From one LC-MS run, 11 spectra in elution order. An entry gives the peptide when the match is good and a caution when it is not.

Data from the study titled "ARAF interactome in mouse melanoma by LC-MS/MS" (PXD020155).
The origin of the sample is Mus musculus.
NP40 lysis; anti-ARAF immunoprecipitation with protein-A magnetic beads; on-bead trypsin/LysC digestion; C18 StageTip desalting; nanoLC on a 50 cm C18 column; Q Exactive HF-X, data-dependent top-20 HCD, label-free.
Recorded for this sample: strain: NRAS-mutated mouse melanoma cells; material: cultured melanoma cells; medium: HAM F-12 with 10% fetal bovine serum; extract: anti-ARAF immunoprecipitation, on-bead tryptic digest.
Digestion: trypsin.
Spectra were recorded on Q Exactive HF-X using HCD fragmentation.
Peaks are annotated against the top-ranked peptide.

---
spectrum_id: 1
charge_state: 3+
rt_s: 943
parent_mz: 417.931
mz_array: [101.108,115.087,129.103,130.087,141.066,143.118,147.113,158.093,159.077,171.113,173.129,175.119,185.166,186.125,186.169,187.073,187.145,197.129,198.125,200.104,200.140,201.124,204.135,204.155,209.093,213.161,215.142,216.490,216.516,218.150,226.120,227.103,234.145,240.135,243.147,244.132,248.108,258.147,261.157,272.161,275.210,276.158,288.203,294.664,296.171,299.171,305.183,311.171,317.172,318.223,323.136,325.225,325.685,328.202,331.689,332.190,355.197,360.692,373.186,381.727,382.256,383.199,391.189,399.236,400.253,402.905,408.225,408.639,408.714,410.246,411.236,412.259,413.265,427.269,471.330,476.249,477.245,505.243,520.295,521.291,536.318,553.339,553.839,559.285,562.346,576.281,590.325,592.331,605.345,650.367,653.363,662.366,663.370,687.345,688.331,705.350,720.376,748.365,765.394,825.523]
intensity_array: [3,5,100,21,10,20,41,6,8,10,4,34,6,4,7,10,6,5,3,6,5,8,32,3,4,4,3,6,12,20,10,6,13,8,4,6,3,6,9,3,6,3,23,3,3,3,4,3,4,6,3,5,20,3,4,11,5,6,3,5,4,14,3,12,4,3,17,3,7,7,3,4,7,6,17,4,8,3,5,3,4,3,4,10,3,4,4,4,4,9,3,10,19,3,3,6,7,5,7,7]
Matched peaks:
147.11  y1
275.21  y2
471.33  y4
825.52  y7
413.27  y7²⁺
562.35  y10²⁺
328.20  b3
427.27  b4
653.36  b6
553.34  b10²⁺
129.10  y1-H2O
130.09  y1-NH3
553.84  y10-NH3²⁺
240.14  b2-NH3
311.17  b3-NH3
410.25  b4-NH3
101.11  a1
412.26  precursor-NH3³⁺
Peptide call: KQAVPEKPVKK (confident)
Theoretical neutral mass: 1250.7711 Da
Explained intensity: 29%
Backbone bonds with an ion: 7 of 10

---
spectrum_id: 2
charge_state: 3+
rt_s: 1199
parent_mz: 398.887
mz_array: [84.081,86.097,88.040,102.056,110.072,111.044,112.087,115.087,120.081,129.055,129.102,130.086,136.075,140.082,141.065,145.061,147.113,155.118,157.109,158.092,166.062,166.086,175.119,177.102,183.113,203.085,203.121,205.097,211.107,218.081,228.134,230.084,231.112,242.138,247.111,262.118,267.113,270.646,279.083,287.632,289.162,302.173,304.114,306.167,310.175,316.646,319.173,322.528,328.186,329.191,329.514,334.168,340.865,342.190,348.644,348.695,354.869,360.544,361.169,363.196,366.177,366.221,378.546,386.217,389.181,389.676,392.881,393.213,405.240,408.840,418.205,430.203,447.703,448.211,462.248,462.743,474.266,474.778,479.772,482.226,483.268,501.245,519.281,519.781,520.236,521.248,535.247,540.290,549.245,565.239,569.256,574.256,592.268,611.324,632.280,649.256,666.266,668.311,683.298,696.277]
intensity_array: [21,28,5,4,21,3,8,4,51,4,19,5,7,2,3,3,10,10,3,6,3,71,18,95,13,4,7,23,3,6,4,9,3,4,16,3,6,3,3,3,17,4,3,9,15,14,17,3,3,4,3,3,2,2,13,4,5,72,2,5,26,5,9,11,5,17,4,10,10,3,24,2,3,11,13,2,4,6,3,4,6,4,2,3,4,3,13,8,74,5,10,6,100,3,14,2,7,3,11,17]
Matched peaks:
175.12  y1
329.19  y3
386.22  y4
483.27  y5
242.14  y5²⁺
540.29  y6
270.65  y6²⁺
348.70  y7²⁺
405.24  y8²⁺
322.53  y9³⁺
360.54  y10³⁺
328.19  b5²⁺
462.25  b9²⁺
157.11  y1-H2O
158.09  y1-NH3
474.78  y9-NH3²⁺
88.04  a1
392.88  precursor-H2O³⁺
393.21  precursor-NH3³⁺
86.10  Imm-L/I
112.09  Imm-R-NH3
Peptide call: DNRLRGPGGPR (fairly confident)
Theoretical neutral mass: 1193.6378 Da
Explained intensity: 19%
Backbone bonds with an ion: 10 of 10
Apparently also in the isolation window: VM[Oxidation]MEGGR, charge 2, m/z 398.18; its peaks: b2 247.11, y3 289.16, y4 418.21, y5 549.25, y6 696.28

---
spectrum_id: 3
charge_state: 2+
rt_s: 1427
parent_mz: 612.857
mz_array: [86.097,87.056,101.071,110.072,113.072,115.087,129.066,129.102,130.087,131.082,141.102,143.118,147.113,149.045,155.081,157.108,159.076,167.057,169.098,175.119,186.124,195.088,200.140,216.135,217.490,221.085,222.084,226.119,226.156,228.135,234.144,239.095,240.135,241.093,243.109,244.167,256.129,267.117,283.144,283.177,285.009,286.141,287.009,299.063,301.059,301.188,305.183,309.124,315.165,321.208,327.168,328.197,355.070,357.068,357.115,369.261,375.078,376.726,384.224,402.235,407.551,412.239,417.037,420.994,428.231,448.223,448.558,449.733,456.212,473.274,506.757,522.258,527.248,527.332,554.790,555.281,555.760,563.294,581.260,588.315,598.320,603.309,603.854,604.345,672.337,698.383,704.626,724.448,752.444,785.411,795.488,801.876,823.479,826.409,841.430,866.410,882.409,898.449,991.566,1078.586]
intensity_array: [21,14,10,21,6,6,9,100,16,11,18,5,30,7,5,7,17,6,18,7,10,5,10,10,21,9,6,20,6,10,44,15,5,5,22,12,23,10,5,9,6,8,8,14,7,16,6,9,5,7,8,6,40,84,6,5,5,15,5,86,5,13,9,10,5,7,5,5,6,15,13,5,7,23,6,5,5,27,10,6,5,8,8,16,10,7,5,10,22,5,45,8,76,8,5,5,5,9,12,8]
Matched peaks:
147.11  y1
234.14  y2
305.18  y3
402.24  y4
473.27  y5
698.38  y7
785.41  y8
369.26  b3
527.33  b5
752.44  b7
376.73  b7²⁺
823.48  b8
412.24  b8²⁺
991.57  b10
1078.59  b11
129.10  y1-H2O
130.09  y1-NH3
216.14  y2-H2O
384.22  y4-H2O
724.45  a7
795.49  a8
603.85  precursor-H2O²⁺
604.35  precursor-NH3²⁺
240.14  internal APA
256.13  internal ASP
327.17  internal APAS
86.10  Imm-L/I
101.07  Imm-Q
Peptide call: RVIASPQAPASK (confident)
Theoretical neutral mass: 1223.6986 Da
Explained intensity: 46%
Backbone bonds with an ion: 8 of 11

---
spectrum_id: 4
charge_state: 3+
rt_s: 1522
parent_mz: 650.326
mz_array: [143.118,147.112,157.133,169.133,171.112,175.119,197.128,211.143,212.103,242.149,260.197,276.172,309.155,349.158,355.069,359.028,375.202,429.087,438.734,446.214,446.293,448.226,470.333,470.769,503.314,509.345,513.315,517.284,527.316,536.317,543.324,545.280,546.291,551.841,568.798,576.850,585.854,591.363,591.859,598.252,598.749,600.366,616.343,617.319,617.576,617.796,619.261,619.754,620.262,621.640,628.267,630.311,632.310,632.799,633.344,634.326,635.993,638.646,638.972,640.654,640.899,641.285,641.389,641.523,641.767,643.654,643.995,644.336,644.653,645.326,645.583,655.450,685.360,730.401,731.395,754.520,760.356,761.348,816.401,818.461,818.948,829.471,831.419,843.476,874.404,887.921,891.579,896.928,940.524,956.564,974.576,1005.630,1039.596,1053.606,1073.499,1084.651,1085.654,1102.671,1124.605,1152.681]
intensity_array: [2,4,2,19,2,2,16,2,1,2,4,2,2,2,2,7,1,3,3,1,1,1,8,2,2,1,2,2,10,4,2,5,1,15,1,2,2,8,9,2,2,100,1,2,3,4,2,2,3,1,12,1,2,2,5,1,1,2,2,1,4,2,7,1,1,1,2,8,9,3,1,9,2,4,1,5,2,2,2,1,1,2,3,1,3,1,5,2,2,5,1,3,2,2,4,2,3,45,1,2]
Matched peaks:
175.12  y1
438.73  y8²⁺
632.80  y11²⁺
761.35  y13²⁺
685.36  b6
816.40  b7
1073.50  b9
887.92  b16²⁺
545.28  y5-NH3
632.31  y6-NH3
760.36  y7-NH3
874.40  y15-NH3²⁺
157.13  a2
644.65  precursor-NH3³⁺
Peptide call: ALSRQEMQEVQSSRSGR (fairly confident)
Theoretical neutral mass: 1947.9545 Da
Explained intensity: 9%
Backbone bonds with an ion: 5 of 16
Apparently also in the isolation window: VPPNHVGKPLLK, charge 2, m/z 649.90; its peaks: y1 147.11, b2 197.13, y2 260.20, y4 470.33, y6 655.45, y7 754.52, y8 891.58, b10 1039.60, y10 1102.67, b11 1152.68

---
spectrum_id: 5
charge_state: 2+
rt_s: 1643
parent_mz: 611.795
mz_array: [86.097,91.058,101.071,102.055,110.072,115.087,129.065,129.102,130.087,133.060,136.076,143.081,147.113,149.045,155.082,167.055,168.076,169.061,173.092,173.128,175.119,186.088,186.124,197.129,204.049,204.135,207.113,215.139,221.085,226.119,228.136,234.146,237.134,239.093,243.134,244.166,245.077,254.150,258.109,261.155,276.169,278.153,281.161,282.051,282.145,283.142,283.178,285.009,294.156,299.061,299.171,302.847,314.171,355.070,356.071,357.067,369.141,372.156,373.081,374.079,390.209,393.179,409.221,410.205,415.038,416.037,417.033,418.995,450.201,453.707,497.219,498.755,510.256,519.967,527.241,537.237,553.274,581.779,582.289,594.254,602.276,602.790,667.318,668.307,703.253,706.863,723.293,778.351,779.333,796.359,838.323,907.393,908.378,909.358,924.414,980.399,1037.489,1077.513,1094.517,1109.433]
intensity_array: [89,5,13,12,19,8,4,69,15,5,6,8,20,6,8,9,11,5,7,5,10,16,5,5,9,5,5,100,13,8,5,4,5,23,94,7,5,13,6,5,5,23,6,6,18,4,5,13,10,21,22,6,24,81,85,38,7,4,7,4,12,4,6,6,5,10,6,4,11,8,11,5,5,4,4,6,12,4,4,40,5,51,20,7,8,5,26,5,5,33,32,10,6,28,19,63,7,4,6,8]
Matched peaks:
175.12  y1
276.17  y2
390.21  y3
553.27  y4
667.32  y5
796.36  y6
924.41  y7
1037.49  y8
1094.52  y9
186.09  b2
299.17  b3
778.35  y6-H2O
779.33  y6-NH3
907.39  y7-NH3
453.71  y7-H2O²⁺
510.26  y8-H2O²⁺
1077.51  y9-NH3
168.08  b2-H2O
169.06  b2-NH3
281.16  b3-H2O
282.15  b3-NH3
409.22  b4-H2O
410.21  b4-NH3
101.07  a1
602.79  precursor-H2O²⁺
86.10  Imm-L/I
102.06  Imm-E
136.08  Imm-Y
Peptide call: QGLQENYNTR (confident)
Theoretical neutral mass: 1221.5738 Da
Explained intensity: 27%
Backbone bonds with an ion: 9 of 9

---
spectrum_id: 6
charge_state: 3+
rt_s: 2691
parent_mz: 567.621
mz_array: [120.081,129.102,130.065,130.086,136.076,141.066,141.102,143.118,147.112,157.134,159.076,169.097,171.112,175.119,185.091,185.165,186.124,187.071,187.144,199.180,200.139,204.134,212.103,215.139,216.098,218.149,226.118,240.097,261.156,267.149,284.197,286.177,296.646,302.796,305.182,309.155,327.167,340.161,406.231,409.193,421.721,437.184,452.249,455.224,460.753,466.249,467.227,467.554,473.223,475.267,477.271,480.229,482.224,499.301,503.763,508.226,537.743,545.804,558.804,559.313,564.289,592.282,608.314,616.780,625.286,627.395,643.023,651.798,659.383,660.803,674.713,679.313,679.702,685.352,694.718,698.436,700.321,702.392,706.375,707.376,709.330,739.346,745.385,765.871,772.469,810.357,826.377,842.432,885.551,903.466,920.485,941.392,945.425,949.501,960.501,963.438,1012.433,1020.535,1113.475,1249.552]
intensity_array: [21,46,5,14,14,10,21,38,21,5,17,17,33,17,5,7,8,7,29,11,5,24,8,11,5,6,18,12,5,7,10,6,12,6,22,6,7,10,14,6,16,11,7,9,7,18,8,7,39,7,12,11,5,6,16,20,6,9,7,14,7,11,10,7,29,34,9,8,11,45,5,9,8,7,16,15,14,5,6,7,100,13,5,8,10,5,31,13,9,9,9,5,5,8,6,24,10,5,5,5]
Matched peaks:
147.11  y1
204.13  y2
305.18  y3
406.23  y4
739.35  y7
826.38  y8
963.44  y9
482.22  y9²⁺
625.29  y12²⁺
660.80  y13²⁺
709.33  y14²⁺
473.22  y14³⁺
765.87  y15²⁺
171.11  b2
284.20  b3
129.10  y1-H2O
130.09  y1-NH3
186.12  y2-H2O
945.43  y9-H2O
537.74  y10-NH3²⁺
651.80  y13-H2O²⁺
700.32  y14-H2O²⁺
143.12  a2
141.07  internal GT-H2O
141.10  internal PA-CO
159.08  internal GT
169.10  internal PA
226.12  internal PAG
327.17  internal PAGT
455.22  internal PAGTQ
592.28  internal PAGTQH
Peptide call: GLIPAGTQHSMMATTGK (confident)
Theoretical neutral mass: 1699.8386 Da
Explained intensity: 50%
Backbone bonds with an ion: 11 of 16

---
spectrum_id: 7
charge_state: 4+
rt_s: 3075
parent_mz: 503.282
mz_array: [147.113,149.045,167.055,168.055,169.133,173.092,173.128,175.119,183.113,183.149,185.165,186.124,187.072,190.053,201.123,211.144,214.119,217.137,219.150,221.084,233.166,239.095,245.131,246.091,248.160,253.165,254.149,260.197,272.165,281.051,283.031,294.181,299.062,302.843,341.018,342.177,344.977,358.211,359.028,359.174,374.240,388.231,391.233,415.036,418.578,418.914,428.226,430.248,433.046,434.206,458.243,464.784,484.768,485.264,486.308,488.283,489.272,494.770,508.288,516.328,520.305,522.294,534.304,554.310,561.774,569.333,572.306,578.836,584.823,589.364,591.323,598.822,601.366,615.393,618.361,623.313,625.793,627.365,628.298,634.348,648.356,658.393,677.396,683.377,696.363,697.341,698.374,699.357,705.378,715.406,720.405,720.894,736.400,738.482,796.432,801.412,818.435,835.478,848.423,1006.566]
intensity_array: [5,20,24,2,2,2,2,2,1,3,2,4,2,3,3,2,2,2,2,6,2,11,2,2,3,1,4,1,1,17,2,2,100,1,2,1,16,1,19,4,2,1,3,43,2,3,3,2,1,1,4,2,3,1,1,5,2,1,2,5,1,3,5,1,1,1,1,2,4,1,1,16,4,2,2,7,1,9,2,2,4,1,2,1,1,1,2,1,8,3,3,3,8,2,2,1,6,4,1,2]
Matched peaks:
147.11  y1
260.20  y2
374.24  y3
488.28  y4
601.37  y5
715.41  y6
358.21  y6²⁺
628.30  b5
428.23  b7²⁺
484.77  b8²⁺
534.30  b9²⁺
598.82  b10²⁺
648.36  b11²⁺
705.38  b12²⁺
508.29  b13³⁺
569.33  y10-H2O²⁺
253.17  b2-NH3
Peptide call: IRENDARLVEVNLNNIK (fairly confident)
Theoretical neutral mass: 2009.1018 Da
Explained intensity: 13%
Backbone bonds with an ion: 11 of 16

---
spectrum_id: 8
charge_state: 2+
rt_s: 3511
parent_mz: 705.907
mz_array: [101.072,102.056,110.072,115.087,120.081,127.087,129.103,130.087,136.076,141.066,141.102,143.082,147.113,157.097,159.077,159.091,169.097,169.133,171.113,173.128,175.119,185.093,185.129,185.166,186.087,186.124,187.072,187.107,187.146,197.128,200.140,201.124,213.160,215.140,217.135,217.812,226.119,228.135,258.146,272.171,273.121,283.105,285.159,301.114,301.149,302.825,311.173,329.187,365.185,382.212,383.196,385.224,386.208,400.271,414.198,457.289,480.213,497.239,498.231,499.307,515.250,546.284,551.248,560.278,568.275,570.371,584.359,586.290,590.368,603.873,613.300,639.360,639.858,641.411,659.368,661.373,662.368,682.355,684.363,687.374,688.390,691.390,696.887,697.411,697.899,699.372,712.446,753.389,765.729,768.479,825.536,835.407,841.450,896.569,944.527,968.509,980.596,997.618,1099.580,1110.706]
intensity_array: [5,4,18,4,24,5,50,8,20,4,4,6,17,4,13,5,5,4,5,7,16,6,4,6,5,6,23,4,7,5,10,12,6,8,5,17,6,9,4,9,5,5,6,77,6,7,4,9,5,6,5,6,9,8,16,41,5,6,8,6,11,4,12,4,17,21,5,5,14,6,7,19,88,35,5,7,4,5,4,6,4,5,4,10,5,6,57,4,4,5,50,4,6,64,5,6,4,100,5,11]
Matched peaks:
147.11  y1
400.27  y3
457.29  y4
570.37  y5
641.41  y6
712.45  y7
825.54  y8
896.57  y9
997.62  y10
499.31  y10²⁺
1110.71  y11
187.07  b2
301.11  b3
414.20  b4
515.25  b5
586.29  b6
699.37  b7
841.45  b9
129.10  y1-H2O
130.09  y1-NH3
980.60  y10-NH3
603.87  y12-H2O²⁺
283.11  b3-H2O
497.24  b5-H2O
568.28  b6-H2O
753.39  b8-NH3
159.08  a2
273.12  a3
115.09  internal AA-CO
143.08  internal AA
171.11  internal IG
185.13  internal AL
186.09  internal AN
187.15  internal LT-CO
197.13  internal LT-H2O
200.14  internal NL-CO
215.14  internal LT
228.14  internal NL
Peptide call: DANLTALAAIGPRK (confident)
Theoretical neutral mass: 1409.7991 Da
Explained intensity: 59%
Backbone bonds with an ion: 11 of 13

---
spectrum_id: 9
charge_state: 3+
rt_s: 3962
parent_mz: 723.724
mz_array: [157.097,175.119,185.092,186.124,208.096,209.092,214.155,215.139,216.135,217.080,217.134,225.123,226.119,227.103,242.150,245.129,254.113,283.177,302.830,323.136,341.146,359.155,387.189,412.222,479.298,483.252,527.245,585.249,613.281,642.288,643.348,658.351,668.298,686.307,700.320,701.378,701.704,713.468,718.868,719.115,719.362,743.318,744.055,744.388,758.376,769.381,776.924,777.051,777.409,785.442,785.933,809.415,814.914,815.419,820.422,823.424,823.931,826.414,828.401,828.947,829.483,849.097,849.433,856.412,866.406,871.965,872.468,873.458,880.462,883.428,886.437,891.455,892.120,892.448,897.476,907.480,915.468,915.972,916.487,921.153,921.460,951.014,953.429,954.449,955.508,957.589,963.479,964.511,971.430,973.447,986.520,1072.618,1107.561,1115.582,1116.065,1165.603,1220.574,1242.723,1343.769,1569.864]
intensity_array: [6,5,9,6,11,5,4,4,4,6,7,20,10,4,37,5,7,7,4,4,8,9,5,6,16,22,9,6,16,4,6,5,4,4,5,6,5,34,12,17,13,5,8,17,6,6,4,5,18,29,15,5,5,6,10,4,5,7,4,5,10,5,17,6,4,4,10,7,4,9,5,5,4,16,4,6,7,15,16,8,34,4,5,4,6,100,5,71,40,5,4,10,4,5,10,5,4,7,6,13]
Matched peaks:
713.47  y6
957.59  y8
479.30  y8²⁺
1072.62  y9
1242.72  y11
1343.77  y12
1569.86  y14
785.44  y14²⁺
828.95  y15²⁺
872.47  y16²⁺
964.51  y18²⁺
242.15  b2
776.92  y14-NH3²⁺
907.48  y17-NH3²⁺
955.51  y18-H2O²⁺
225.12  b2-NH3
214.16  a2
359.16  internal PSSS
387.19  internal TGLD
585.25  internal PSSSPE
613.28  internal PETGLD
Peptide call: LQPSSSPETGLDPFPSRILK (confident)
Theoretical neutral mass: 2168.1477 Da
Explained intensity: 40%
Backbone bonds with an ion: 9 of 19

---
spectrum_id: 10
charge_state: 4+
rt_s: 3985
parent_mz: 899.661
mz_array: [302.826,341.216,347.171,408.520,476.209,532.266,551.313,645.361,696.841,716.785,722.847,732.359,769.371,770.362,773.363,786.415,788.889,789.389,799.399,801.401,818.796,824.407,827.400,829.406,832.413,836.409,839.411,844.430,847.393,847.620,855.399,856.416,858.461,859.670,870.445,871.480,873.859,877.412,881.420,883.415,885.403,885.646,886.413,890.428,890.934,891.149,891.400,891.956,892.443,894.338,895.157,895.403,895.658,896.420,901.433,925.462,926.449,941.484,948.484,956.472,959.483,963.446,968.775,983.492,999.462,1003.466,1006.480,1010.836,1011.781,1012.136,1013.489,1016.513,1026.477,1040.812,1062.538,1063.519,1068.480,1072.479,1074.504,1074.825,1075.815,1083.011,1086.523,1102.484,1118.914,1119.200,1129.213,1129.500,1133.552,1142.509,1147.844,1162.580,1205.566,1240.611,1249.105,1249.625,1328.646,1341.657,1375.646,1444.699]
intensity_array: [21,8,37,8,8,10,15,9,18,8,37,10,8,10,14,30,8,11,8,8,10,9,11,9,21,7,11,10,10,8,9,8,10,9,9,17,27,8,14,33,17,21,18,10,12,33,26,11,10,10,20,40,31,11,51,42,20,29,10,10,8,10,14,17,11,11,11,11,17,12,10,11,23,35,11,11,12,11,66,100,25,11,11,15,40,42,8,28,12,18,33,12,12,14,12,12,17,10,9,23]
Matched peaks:
696.84  y11²⁺
732.36  y12²⁺
788.89  y13²⁺
832.41  y14²⁺
925.46  y15²⁺
1026.48  y17²⁺
1083.01  y18²⁺
901.43  y22³⁺
968.78  y24³⁺
1011.78  y25³⁺
1040.81  y26³⁺
1074.50  y27³⁺
1147.84  y29³⁺
885.40  y30⁴⁺
476.21  b5
894.34  b9
873.86  b16²⁺
1102.48  b20²⁺
1375.65  y11-NH3
1142.51  b21-NH3²⁺
895.16  precursor-H2O⁴⁺
895.40  precursor-NH3⁴⁺
789.39  y13²⁺+i
885.65  y30⁴⁺+i
895.66  precursor-NH3⁴⁺+i
Peptide call: GPGYTSESDHRDELSDWSLAPTEEERESFLR (fairly confident)
Theoretical neutral mass: 3594.6135 Da
Explained intensity: 33%
Backbone bonds with an ion: 14 of 30

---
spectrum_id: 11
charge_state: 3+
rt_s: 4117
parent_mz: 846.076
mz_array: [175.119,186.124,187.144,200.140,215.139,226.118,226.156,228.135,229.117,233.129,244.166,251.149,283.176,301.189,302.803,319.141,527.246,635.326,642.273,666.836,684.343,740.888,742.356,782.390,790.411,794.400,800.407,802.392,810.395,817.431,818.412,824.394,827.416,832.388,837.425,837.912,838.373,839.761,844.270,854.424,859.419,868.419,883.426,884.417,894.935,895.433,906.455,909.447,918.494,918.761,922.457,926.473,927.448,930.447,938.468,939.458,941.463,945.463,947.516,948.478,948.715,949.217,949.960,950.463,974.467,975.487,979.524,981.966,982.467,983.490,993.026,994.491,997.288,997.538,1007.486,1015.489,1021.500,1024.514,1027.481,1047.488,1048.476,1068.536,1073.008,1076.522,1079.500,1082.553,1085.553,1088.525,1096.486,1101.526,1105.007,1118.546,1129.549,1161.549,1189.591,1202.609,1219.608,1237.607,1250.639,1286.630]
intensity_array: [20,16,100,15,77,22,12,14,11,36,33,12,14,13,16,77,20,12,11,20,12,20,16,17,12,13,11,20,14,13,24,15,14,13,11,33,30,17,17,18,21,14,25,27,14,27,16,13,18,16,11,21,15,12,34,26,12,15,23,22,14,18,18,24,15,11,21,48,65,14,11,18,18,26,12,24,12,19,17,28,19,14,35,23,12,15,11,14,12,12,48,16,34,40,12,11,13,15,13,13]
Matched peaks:
175.12  y1
666.84  y11²⁺
802.39  y14²⁺
859.42  y15²⁺
894.94  y16²⁺
981.97  y18²⁺
1047.49  y19²⁺
1105.01  y20²⁺
1161.55  y21²⁺
215.14  b2
827.42  y15-CH4SO²⁺
1015.49  y19-CH4SO²⁺
1073.01  y20-CH4SO²⁺
1096.49  y20-NH3²⁺
1129.55  y21-CH4SO²⁺
187.14  a2
895.43  y16²⁺+i
982.47  y18²⁺+i
Peptide call: TIIDMSSANGVDYVIM[Oxidation]GMPHRGR (tentative) or TIIDMSSANGVDYVIMGM[Oxidation]PHRGR (tentative)
The peaks do not settle the modification site.